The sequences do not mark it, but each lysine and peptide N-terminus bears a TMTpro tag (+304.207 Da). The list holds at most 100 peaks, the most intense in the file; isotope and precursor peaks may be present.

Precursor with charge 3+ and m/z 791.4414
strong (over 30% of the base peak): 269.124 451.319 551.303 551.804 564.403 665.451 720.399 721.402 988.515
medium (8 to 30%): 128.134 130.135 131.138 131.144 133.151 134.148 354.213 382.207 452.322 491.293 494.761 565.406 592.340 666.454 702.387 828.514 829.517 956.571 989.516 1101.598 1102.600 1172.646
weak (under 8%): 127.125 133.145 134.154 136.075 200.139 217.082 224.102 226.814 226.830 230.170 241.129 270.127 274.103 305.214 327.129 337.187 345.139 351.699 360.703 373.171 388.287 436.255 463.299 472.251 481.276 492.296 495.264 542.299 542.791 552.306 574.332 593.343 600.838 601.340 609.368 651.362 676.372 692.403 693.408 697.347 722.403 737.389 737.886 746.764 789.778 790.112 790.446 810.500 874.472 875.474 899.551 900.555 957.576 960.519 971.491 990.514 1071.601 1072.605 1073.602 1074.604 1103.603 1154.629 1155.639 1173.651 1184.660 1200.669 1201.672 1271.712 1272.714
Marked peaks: [(451.319, "y1"), (564.403, "y2"), (665.451, "y3"), (828.514, "y4"), (899.551, "y5"), (956.571, "y6"), (1071.601, "y7"), (1172.646, "y8"), (1271.712, "y9"), (491.293, "b1"), (592.340, "b2"), (720.399, "b3"), (874.472, "b5"), (988.515, "b6"), (1101.598, "b7"), (1200.669, "b8"), (810.500, "y4-H2O"), (1154.629, "y8-H2O"), (574.332, "b2-H2O"), (702.387, "b3-H2O"), (971.491, "b6-NH3"), (463.299, "a1"), (692.403, "a3"), (960.519, "a6"), (1073.602, "a7"), (217.082, "int(TN(+0.98))"), (269.124, "int(PGN)"), (274.103, "int(TN(+0.98)G)"), (345.139, "int(TN(+0.98)GA)"), (373.171, "int(VTN(+0.98)G)"), (382.207, "int(PGNI)"), (481.276, "int(PGNIV)"), (136.075, "immonium Y"), (305.214, "intact tag"), (127.125, "reporter ion"), (128.134, "reporter ion"), (130.135, "reporter ion"), (131.138, "reporter ion"), (131.144, "reporter ion"), (133.145, "reporter ion"), (133.151, "reporter ion"), (134.148, "reporter ion"), (134.154, "reporter ion"), (270.127, "int(PGN) 13C"), (452.322, "y1 13C"), (492.296, "b1 13C"), (565.406, "y2 13C"), (593.343, "b2 13C"), (666.454, "y3 13C"), (693.408, "a3 13C"), (721.402, "b3 13C"), (722.403, "b3 13C2"), (829.517, "y4 13C"), (875.474, "b5 13C"), (900.555, "y5 13C"), (957.576, "y6 13C"), (989.516, "b6 13C"), (990.514, "b6 13C2"), (1072.605, "y7 13C"), (1074.604, "a7 13C"), (1102.600, "b7 13C"), (1103.603, "b7 13C2"), (1155.639, "y8-H2O 13C"), (1173.651, "y8 13C"), (1201.672, "b8 13C"), (1272.714, "y9 13C")]
Putative IDs:
1. WTQPGNIVTN(+0.98)GAYTLK (near certain, 99%)
Modifications: deamidation on N10 | Chemical formula: C96[13C]14H172N22[15N]4O31 | Monoisotopic mass: 2371.3033 Da | Explained intensity: 79% | Cleavages seen: 14 of 15 | Precursor neutral mass: 2371.302 Da | Order taken from the database: P4-G5

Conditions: The digest was prepared with trypsin. MS used: Orbitrap Fusion Lumos.